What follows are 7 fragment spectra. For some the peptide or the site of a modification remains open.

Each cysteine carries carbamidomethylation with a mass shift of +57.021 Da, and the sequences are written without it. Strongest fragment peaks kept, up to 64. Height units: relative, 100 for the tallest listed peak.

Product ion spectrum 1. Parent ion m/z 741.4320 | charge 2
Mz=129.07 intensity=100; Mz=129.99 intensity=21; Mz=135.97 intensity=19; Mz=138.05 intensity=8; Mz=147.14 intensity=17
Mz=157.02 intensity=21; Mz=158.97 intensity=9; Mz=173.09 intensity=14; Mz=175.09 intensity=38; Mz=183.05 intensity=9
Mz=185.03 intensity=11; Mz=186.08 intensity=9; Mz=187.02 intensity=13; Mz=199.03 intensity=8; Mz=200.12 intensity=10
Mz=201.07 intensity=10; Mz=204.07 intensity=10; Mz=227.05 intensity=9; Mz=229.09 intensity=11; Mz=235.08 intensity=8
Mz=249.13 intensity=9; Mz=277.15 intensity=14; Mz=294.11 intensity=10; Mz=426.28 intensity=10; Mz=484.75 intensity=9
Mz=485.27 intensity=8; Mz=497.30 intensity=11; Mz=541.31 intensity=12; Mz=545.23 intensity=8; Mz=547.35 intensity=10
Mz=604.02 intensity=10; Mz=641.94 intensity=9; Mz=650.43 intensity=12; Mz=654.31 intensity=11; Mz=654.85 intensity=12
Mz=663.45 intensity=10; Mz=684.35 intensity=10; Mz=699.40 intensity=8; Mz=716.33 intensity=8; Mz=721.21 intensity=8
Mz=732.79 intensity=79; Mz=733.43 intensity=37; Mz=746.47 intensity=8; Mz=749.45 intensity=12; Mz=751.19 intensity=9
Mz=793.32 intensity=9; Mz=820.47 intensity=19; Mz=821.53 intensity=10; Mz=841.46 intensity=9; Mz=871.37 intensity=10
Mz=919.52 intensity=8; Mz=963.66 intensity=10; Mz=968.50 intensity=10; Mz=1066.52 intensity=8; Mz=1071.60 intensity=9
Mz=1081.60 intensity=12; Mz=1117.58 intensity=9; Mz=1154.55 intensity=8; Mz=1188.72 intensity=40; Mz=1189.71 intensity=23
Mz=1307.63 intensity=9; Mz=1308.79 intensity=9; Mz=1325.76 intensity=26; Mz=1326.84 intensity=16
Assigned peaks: no ion series assigned
Proposed peptide: not identified

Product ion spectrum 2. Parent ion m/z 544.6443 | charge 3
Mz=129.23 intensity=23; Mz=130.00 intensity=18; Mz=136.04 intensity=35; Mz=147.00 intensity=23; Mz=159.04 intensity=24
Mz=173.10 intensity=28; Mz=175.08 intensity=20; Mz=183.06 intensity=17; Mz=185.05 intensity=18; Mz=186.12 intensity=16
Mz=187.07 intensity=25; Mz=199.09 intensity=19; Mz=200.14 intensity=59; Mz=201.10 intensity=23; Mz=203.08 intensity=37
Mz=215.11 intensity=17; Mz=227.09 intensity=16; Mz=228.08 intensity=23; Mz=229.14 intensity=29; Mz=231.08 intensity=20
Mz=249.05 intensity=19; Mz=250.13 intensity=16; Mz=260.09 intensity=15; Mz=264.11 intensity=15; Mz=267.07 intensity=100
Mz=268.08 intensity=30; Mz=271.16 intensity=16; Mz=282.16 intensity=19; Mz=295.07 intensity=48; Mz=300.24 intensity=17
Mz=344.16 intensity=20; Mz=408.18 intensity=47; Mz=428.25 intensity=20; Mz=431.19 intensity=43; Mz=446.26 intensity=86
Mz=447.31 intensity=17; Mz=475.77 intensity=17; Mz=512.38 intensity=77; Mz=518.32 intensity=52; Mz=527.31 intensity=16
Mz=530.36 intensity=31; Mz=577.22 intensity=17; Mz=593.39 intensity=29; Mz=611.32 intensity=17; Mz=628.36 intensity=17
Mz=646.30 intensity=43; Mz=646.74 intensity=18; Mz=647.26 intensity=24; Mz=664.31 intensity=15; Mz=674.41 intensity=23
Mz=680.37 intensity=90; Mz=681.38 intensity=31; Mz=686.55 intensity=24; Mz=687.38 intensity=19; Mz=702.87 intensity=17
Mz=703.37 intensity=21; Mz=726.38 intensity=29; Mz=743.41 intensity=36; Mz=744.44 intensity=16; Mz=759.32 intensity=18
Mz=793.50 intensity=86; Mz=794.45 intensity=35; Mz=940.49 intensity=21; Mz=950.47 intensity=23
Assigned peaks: {"431.19": "y(4)", "530.36": "y(5) +V", "743.41": "y(7) +NV", "646.30": "y(12)++", "703.37": "y(13)++ +L", "759.32": "y(14)++ +L", "228.08": "b(2) +NL", "428.25": "b(4) +LS", "527.31": "b(5) +V", "512.38": "y(5)-H2O", "611.32": "y(6)-H2O", "200.14": "a(2)", "136.04": "imm(Y)", "744.44": "y(7) isotope"}
Proposed peptide: NLLSVAYKNVVGGQR(me)
Probability: 65%

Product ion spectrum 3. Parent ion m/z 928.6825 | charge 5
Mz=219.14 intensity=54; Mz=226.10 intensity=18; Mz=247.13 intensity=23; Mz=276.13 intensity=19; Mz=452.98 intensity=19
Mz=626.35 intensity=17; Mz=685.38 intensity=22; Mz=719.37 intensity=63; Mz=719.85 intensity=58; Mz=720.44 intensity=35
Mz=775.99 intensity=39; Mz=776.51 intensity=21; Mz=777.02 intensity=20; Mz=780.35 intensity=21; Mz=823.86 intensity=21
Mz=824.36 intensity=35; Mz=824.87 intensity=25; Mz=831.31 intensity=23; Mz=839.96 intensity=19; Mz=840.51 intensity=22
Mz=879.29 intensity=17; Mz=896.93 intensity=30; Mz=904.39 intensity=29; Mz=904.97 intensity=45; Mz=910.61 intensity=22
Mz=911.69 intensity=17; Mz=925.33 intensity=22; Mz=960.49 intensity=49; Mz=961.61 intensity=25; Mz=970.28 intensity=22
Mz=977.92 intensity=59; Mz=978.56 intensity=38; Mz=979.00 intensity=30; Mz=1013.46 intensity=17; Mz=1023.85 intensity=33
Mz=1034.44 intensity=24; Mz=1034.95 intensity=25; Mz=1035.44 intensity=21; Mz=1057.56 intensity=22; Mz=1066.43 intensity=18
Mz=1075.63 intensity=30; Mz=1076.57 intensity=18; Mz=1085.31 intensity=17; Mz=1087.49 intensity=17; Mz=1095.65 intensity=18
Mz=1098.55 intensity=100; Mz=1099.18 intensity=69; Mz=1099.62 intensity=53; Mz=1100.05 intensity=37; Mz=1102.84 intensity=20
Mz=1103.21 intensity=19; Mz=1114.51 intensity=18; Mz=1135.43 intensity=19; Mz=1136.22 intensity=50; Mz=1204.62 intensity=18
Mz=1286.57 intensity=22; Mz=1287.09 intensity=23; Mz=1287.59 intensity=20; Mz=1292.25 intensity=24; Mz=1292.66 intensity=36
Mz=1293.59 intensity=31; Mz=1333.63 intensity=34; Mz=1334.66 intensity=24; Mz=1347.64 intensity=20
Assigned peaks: {"685.38": "y(6)", "960.49": "y(8) +FQ", "626.35": "y(10)++ +YK", "719.37": "y(12)++ +GE", "775.99": "y(13)++ +L", "839.96": "y(14)++ +Q", "1099.18": "y(18)++", "1098.55": "y(27)+++", "1292.25": "y(32)+++", "247.13": "b(2) +VF", "1075.63": "b(9)", "1204.62": "b(10) +E", "1347.64": "b(11) +E(me)", "1085.31": "b(18)++", "1287.09": "b(21)++ +NCE", "1087.49": "b(27)+++", "1057.56": "b(9)-H2O", "219.14": "a(2)", "925.33": "precursor-H2O^5", "961.61": "y(8) isotope", "1076.57": "b(9) isotope"}
Proposed peptide: VFDEFKPLVEE(me)PQNLIKQNCELFEQLGEYKFQNALLVR
Probability: 20%
Other possibilities: VFDEFKPLVEEPQNLIKQNCE(me)LFEQLGEYKFQNALLVR, probability 5%

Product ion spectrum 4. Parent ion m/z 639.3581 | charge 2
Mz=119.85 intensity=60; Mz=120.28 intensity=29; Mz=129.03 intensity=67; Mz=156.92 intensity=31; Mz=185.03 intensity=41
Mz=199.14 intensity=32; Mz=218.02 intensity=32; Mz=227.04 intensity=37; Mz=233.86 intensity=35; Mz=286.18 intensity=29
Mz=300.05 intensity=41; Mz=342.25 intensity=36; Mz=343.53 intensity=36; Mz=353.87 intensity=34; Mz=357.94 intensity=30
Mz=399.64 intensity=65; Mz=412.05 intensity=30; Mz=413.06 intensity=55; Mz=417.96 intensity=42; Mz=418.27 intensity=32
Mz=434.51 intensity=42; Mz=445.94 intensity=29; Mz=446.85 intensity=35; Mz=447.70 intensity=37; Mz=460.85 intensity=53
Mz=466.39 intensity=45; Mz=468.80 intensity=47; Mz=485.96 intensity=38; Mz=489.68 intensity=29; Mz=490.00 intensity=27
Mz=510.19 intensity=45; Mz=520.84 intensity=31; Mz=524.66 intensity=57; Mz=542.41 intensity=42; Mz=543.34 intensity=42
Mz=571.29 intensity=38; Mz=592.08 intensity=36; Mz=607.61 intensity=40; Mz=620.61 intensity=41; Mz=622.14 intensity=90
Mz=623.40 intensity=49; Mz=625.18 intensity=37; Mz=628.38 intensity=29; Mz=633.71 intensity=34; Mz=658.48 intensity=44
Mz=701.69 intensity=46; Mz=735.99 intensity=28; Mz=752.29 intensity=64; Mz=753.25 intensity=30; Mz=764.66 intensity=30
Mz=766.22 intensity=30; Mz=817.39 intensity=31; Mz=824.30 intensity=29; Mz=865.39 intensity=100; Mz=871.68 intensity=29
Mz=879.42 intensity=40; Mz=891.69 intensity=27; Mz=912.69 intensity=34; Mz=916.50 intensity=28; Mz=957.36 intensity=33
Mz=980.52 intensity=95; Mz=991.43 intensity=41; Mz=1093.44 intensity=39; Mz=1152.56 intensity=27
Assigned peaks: {"510.19": "y(4)", "623.40": "y(5) +I", "752.29": "y(6) +E", "865.39": "y(7) +I", "980.52": "y(8) +D", "1093.44": "y(9) +L", "185.03": "b(2) +LA", "413.06": "b(4) +LD", "753.25": "y(6) isotope"}
Proposed peptide: LALDIEIATYR
Probability: 75%
Other possibilities: LALDVE(me)IATYR, probability 10%

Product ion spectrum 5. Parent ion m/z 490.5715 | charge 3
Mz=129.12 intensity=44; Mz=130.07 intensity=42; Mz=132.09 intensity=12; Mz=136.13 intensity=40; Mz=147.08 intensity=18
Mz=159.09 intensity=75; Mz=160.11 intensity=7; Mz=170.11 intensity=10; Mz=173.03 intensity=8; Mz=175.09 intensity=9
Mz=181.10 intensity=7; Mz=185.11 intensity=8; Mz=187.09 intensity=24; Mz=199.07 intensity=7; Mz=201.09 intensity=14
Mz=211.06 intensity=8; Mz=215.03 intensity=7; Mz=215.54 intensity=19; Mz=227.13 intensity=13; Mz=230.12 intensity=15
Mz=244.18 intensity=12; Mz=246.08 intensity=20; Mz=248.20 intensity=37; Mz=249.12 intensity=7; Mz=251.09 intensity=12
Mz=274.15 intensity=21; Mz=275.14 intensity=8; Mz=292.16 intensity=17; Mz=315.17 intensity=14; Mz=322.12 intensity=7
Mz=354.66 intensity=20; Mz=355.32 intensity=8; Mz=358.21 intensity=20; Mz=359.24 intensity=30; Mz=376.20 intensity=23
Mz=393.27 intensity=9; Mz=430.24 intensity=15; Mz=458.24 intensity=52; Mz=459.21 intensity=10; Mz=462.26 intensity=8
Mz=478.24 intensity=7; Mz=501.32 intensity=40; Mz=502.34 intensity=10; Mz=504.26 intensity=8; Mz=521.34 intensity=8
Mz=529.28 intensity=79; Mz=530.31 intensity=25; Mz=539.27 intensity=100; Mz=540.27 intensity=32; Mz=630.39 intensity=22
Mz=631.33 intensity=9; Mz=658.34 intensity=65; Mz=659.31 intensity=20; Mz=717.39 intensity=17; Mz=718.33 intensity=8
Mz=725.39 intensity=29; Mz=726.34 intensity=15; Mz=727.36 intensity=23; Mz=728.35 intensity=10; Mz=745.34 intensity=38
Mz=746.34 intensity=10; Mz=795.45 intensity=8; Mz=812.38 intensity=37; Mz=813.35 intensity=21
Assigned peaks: {"147.08": "y(1) +K", "248.20": "y(2) +T", "376.20": "y(3) +Q", "539.27": "y(4) +Y", "725.39": "y(5) +W", "812.38": "y(6) +S", "244.18": "b(2) +SR", "315.17": "b(3) +A", "458.24": "b(4) +E(me)", "529.28": "b(5) +A", "658.34": "b(6) +E", "745.34": "b(7) +S", "129.12": "y(1)-H2O", "358.21": "y(3)-H2O", "359.24": "y(3)-NH3", "462.26": "y(7)-H2O++", "227.13": "b(2)-NH3", "727.36": "b(7)-H2O", "430.24": "a(4)", "501.32": "a(5)", "230.12": "y(2)-H2O or b(4)++", "136.13": "imm(Y)", "159.09": "imm(W)", "459.21": "b(4) isotope", "530.31": "b(5) isotope", "540.27": "y(4) isotope", "659.31": "b(6) isotope", "726.34": "y(5) isotope", "728.35": "b(7)-H2O isotope", "746.34": "b(7) isotope", "813.35": "y(6) isotope"}
Proposed peptide: SRAE(me)AESWYQTK
Probability: 90%

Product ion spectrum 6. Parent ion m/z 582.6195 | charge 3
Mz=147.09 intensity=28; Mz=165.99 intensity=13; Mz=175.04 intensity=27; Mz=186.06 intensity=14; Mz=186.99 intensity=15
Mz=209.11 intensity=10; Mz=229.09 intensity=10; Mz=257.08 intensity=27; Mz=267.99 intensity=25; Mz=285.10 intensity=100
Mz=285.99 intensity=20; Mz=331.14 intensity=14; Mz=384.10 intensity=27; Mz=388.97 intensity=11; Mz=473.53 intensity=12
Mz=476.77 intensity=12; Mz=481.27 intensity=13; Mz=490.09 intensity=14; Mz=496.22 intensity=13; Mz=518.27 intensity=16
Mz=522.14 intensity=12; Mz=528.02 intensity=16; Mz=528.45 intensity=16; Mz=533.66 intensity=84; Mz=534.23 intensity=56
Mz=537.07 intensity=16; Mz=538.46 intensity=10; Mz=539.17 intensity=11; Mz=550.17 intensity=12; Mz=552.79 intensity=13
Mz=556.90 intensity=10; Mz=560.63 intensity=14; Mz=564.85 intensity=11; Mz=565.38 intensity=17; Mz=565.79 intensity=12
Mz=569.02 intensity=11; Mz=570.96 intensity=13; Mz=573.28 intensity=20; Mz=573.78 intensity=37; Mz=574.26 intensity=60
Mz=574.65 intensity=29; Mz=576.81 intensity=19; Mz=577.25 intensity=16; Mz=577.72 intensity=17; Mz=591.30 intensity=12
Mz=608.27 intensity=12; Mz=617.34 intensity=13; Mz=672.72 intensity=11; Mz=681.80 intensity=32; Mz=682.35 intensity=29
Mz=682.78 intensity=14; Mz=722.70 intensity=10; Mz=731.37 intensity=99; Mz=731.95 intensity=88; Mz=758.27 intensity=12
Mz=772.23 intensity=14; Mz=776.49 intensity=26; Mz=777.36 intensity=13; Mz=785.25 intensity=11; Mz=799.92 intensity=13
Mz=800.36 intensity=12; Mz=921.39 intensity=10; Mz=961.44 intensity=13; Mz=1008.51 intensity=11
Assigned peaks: {"147.09": "y(1) +K", "591.30": "y(6)", "776.49": "y(8) +GK", "388.97": "y(8)++", "961.44": "y(10) +GK", "481.27": "y(10)++", "552.79": "y(11)++ +E(me)", "617.34": "y(12)++ +E", "681.80": "y(13)++ +E", "731.37": "y(14)++ +V", "799.92": "y(15)++ +H", "533.66": "y(15)+++", "285.10": "b(2) +FH", "384.10": "b(3) +V", "785.25": "b(6) +EEE(me)", "534.23": "b(15)+++", "573.28": "y(6)-H2O", "574.26": "y(6)-NH3", "257.08": "a(2) or b(4)++", "576.81": "precursor-H2O+++", "777.36": "y(8) isotope"}
Proposed peptide: FHVEEE(me)GKGKDASGNK
Probability: 70%
Other possibilities: FHVEE(me)EGKGKDASGNK, probability 15%

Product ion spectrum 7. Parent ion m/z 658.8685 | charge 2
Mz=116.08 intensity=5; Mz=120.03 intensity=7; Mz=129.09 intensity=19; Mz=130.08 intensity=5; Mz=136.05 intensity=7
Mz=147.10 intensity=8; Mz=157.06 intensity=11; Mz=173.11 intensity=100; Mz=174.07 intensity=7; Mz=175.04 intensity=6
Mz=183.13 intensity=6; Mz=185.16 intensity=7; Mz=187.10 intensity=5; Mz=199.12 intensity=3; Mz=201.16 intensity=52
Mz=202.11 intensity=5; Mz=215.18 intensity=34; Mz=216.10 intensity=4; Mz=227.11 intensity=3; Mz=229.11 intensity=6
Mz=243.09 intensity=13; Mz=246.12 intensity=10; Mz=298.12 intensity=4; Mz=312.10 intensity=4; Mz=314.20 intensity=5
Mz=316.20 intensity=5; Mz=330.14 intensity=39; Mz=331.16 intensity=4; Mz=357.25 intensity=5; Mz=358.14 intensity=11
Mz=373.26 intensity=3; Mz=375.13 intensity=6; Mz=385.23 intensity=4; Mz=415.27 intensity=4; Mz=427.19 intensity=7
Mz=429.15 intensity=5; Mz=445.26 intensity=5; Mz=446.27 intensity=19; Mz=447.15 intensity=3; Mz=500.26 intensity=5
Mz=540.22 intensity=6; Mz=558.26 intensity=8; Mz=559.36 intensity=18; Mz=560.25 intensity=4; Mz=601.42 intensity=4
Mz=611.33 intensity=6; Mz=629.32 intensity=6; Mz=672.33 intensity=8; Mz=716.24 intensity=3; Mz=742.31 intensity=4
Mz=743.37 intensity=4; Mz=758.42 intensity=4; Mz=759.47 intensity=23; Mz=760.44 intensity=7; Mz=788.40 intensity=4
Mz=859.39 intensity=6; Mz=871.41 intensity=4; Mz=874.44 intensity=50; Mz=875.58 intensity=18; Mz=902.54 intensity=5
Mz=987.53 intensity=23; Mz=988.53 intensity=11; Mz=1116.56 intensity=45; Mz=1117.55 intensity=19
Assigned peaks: no ion series assigned
Proposed peptide: unidentified

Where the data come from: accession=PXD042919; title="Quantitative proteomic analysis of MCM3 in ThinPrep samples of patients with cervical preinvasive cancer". Sample from Homo sapiens. Digestion of the proteins employed trypsin. Expect fragment mass errors of up to 0.5 m/z.